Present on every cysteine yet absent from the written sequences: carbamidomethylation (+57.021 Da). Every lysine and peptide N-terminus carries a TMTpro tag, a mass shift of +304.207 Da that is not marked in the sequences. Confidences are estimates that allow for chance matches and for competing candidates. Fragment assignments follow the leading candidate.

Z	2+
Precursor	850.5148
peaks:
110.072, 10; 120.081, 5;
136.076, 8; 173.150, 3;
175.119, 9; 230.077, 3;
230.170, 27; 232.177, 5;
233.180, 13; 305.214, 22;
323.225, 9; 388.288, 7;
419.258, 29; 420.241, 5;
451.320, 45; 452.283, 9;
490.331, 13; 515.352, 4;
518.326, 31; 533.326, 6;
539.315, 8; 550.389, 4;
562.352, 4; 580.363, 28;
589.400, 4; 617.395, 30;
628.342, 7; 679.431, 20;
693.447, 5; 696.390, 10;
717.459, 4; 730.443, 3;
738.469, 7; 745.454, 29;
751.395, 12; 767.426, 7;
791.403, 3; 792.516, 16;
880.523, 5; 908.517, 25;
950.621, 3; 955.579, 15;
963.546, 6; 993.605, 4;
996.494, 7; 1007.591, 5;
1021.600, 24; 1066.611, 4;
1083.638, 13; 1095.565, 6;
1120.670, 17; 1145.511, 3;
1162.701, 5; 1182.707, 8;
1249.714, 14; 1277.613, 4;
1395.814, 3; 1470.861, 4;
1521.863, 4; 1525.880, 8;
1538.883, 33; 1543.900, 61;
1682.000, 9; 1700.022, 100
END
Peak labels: 136.076 is Y immonium, 305.214 is whole tag, 419.258 is b1, 451.320 is y1, 490.331 is a2, 518.326 is b2, 562.352 is y2-H2O, 580.363 is y2, 589.400 is a3, 617.395 is b3, 679.431 is y3, 717.459 is a4, 745.454 is b4, 792.516 is y4, 880.523 is a5, 908.517 is b5, 955.579 is y5, 993.605 is a6, 1021.600 is b6, 1066.611 is y6-NH3, 1083.638 is y6, 1120.670 is b7, 1182.707 is y7, 1249.714 is b8, 1700.022 is precursor
First choice: NVVQYLVEK
Estimated confidence: very high, 99%
PTMs: only the fixed ones; Formula: C66[13C]14H132N14[15N]4O21; Theoretical neutral mass: 1699.0166 Da; Mass error: -0.9 ppm; Share of listed intensity explained: 60%; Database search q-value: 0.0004; Neutral mass: 1699.015 Da

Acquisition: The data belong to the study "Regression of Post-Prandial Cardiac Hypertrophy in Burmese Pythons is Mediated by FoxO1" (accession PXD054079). Source species: Python bivittatus. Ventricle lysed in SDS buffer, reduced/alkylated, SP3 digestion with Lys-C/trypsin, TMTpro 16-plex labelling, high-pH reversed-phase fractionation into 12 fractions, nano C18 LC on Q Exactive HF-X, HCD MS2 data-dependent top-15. Conditions of this sample: material: heart ventricle tissue; mixed: pooled feeding timepoints (TMT multiplex). Proteolytic enzyme: trypsin. Instrument used: Q Exactive HF-X. Multiply charged fragments may be listed at their singly charged m/z, since the data were charge-deconvoluted.